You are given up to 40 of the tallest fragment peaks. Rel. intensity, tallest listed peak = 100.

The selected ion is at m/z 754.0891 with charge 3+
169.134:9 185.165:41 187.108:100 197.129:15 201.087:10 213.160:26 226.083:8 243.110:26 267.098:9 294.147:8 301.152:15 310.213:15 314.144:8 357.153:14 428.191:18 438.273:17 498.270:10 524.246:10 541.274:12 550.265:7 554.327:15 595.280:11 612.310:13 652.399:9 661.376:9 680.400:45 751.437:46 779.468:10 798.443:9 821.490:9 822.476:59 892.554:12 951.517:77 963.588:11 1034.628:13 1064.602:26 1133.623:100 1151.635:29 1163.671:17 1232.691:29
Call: IVPVLQEIAAELSVALANQNPA (confidence 90%)
Modified residues: none; Monoisotopic mass: 2259.2474 Da; Backbone bonds with an ion: 9 of 21; From protein: Acetate operon repressor (iclR1, A0ABY3YVS3); Residues: 246-267; Protein's organism: Streptomyces rimosus; Observed mass: 2259.245 Da
What each peak is:
187.11 y2+ +PA
301.15 y3+ +N
213.16 b2+ +IV
310.21 b3+ +P
779.47 b7+
892.55 b8+ +I
963.59 b9+ +A
1034.63 b10+ +A
1163.67 b11+ +E
185.17 a2+
314.14 internal-ANQ
357.15 internal-NQN
428.19 internal-ANQN
438.27 internal-PVLQ
680.40 internal-PVLQEI

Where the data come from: Material from Streptomyces rimosus subsp. rimosus was analysed. Recorded for this sample: material: cells. Enzyme used for proteolysis: trypsin. MS instrument: Q Exactive HF. Peaks come from MaxQuant's processed lists, in which most multiply charged fragments are given as 1+.